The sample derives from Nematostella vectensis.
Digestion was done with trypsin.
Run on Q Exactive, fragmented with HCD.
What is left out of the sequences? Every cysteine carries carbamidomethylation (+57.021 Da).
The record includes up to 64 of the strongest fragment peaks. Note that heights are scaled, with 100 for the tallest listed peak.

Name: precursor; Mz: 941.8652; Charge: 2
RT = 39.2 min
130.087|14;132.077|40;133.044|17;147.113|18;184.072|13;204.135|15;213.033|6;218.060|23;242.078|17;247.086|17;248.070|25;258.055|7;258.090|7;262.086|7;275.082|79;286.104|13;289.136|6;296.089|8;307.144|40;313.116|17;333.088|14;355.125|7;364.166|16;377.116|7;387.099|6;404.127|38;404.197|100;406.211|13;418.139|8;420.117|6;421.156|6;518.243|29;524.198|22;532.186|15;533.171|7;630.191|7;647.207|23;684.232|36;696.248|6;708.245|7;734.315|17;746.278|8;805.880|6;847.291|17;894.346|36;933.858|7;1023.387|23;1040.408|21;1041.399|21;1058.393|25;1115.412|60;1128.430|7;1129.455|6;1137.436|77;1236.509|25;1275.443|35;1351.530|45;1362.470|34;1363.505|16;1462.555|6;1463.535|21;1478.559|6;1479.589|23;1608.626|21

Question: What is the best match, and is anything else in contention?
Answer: {"NCEQDVNECSENPCK": 0.99}

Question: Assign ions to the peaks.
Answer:
y1-NH3	130.087
imm C(cam)	133.044
y1	147.113
a2	247.086
internal CS	248.070
b2-NH3	258.055
internal PC	258.090
b2	275.082
y2-H2O	289.136
y2	307.144
internal ECS	377.116
b3-NH3	387.099
b3	404.127
y3	404.197
internal CEQ	418.139
y4	518.243
b4	532.186
internal CEQD	533.171
b5-NH3	630.191
b5	647.207
y6	734.315
b6	746.278
y7	894.346
y8	1023.387
y9	1137.436
y10	1236.509
y11	1351.530
y12-NH3	1462.555
y12	1479.589
y13	1608.626

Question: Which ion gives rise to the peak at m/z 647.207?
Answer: The signal at m/z 647.207 is annotated b5: the first 5 residues (NCEQD), charge 1+.

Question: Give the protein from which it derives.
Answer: EGF-like domain-containing protein (NEMVEDRAFT_v1g89170, A7RPI0), residues 72 to 86.

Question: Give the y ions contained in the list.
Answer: y1, y2, y3, y4, y6, y7, y8, y9, y10, y11, y12 and y13.

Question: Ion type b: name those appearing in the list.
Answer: b2, b3, b4, b5 and b6.